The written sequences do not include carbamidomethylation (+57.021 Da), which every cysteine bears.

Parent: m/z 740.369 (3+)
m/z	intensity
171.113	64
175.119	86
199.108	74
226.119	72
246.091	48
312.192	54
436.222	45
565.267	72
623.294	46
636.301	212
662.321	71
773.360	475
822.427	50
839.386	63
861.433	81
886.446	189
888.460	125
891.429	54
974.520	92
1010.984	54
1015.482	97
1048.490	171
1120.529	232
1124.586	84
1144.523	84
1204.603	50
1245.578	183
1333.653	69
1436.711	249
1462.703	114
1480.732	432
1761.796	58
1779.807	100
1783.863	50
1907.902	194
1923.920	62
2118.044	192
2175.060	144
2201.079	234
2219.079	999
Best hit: TPLKEEYITEEIHAEGTMK - secure
Modified residues: none | Chemical formula: C97H155N23O34S | Cleavages seen: 13 of 18 | Organism: Nematostella vectensis | Neutral mass: 2218.085 Da
Peak labels: {"a2": 171.113, "b2": 199.108, "b3": 312.192, "y4": 436.222, "y5": 565.267, "y11^2+": 623.294, "y6": 636.301, "y7": 773.360, "b7": 861.433, "y8": 886.446, "b8": 974.520, "y9": 1015.482, "y10": 1144.523, "b10": 1204.603, "y11": 1245.578, "b11": 1333.653, "y15-H2O": 1761.796, "y15": 1779.807, "b15": 1783.863, "y16": 1907.902, "b17-H2O": 1923.920, "y18": 2118.044, "precursor": 2219.079}

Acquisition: Sample origin: Nematostella vectensis. Proteolysis was carried out with trypsin. The mass spectrometer was Q Exactive. Note that fragments of known charge are reported as if singly charged.